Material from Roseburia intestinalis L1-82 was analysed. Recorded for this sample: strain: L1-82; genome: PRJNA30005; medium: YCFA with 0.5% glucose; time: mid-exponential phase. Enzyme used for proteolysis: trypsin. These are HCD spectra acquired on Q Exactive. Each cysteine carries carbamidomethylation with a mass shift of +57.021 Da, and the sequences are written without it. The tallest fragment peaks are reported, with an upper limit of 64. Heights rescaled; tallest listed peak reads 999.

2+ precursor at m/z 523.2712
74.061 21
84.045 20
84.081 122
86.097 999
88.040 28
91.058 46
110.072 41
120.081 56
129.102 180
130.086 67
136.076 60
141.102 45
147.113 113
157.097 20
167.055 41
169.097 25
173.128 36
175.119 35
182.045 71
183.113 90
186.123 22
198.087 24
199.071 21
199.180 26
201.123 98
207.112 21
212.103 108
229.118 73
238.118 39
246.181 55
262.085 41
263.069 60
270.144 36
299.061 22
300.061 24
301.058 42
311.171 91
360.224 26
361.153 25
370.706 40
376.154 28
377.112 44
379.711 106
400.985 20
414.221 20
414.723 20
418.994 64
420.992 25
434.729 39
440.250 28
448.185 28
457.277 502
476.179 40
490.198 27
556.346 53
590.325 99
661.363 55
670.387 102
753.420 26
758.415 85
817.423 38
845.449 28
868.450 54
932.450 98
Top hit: IDM(ox)NVPNVK
Est. probability: 0.99
Chemical formula: C44H76N12O15S | Error: +0.4 ppm | Cleavages seen: 8 of 8 | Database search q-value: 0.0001 | Order taken from the database: none
Ion assignments: 86.097 (imm L/I) | 457.277 (y(4)+) | 129.102 (y(1)-H2O+) | 84.081 (imm K-NH3) | 147.113 (y(1)+) | 212.103 (int(PN)) | 670.387 (y(6)+) | 201.123 (a(2)+) | 932.450 (y(8)+) | 311.171 (int(NVP)) | 229.118 (b(2)+) | 130.086 (y(1)-NH3+) | 263.069 (int(DM(ox))) | 246.181 (y(2)+) | 868.450 (y(8)-CH4SO+) | 556.346 (y(5)+) | 377.112 (int(DM(ox)N)) | 262.085 (int(M(ox)N)) | 476.179 (int(DM(ox)NV)) | 817.423 (y(7)+) | 440.250 (y(4)-NH3+) | 88.040 (imm D) | 376.154 (b(3)+) | 490.198 (b(4)+) | 753.420 (y(7)-CH4SO+) | 360.224 (y(3)+) | 361.153 (int(M(ox)NV))
Likely co-fragmented peptide: LSSPATLNSR/2 at m/z 523.29, with 175.119 (y(1)+) | 590.325 (y(5)+) | 661.363 (y(6)+) | 758.415 (y(7)+) | 845.449 (y(8)+)